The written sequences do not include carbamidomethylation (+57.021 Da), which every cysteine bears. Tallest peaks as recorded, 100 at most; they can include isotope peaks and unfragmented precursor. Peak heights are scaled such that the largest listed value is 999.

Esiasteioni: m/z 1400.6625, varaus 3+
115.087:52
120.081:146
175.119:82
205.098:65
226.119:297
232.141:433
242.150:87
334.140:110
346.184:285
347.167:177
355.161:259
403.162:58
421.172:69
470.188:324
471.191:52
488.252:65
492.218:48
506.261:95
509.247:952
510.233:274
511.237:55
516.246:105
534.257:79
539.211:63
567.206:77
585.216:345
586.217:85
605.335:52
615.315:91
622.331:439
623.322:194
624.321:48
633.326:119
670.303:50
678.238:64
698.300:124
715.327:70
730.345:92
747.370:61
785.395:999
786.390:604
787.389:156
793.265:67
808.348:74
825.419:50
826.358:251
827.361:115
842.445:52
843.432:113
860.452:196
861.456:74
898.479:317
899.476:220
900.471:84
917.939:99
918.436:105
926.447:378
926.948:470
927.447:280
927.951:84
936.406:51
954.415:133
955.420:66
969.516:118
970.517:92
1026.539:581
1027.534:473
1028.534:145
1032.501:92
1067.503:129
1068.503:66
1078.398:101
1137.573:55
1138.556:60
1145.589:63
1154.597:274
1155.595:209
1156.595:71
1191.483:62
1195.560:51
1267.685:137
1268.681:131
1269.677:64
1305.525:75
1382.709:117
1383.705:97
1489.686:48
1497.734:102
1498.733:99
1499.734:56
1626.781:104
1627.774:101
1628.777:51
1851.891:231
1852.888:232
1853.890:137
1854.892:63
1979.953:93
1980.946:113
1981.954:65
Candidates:
1. FGESIVNLGDIDNDGFEDVAIGAPQEDDLQGAIYIYNGR - 0.99
Modifications: none
Chemical formula: C184H275N47O66
Calculated monoisotopic mass: 4198.9607 Da
Precursor error: +1.2 ppm
Intensity explained: 79%
Bond coverage: 26 of 38
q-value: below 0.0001
Taxon: Homo sapiens
Precursor neutral mass: 4198.966 Da
Residues whose order the peaks leave open: F1-G2, G9-D10, D12-D14, G15-I21, G22-A23, P24-Q25
Fragment assignments:
120.081: imm. F
175.119: y1
205.098: b2
226.119: int PQ
232.141: y2
242.150: int LQ
334.140: b3
346.184: y3
355.161: int PQE
403.162: b4-H2O
421.172: b4
470.188: int PQED
471.191: int PQED iso1
492.218: y4-NH3
506.261: a5
509.247: y4
516.246: b5-H2O
534.257: b5
585.216: int PQEDD
586.217: int PQEDD iso1
605.335: a6
615.315: b6-H2O
622.331: y5
633.326: b6
698.300: int PQEDDL
730.345: b7-NH3
747.370: b7
785.395: y6
842.445: b8-H2O
843.432: b8-NH3
860.452: b8
861.456: b8 iso1
898.479: y7
899.476: y7 iso1
900.471: y7 iso2
917.939: y16-NH3²⁺
918.436: y16-NH3²⁺ iso1
926.447: y16²⁺
926.948: y16²⁺ iso1
927.447: y16²⁺ iso2
927.951: y16²⁺ iso3
969.516: y8
970.517: y8 iso1
1026.539: y9
1027.534: y9 iso1
1028.534: y9 iso2
1032.501: b10
1137.573: y10-NH3
1145.589: b11
1154.597: y10
1155.595: y10 iso1
1156.595: y10 iso2
1267.685: y11
1268.681: y11 iso1
1269.677: y11 iso2
1382.709: y12
1383.705: y12 iso1
1489.686: b14
1497.734: y13
1498.733: y13 iso1
1499.734: y13 iso2
1626.781: y14
1627.774: y14 iso1
1628.777: y14 iso2
1851.891: y16
1852.888: y16 iso1
1853.890: y16 iso2
1854.892: y16 iso3
1979.953: y18
1980.946: y18 iso1
1981.954: y18 iso2

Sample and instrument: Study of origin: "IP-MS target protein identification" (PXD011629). Recorded for this sample: material: SDS-PAGE gel band of immunoprecipitate; treatment: immunoprecipitation with monoclonal antibody; extract: antibody pull-down, in-gel digest. Proteins were cut into peptides with trypsin. Frag. method: HCD.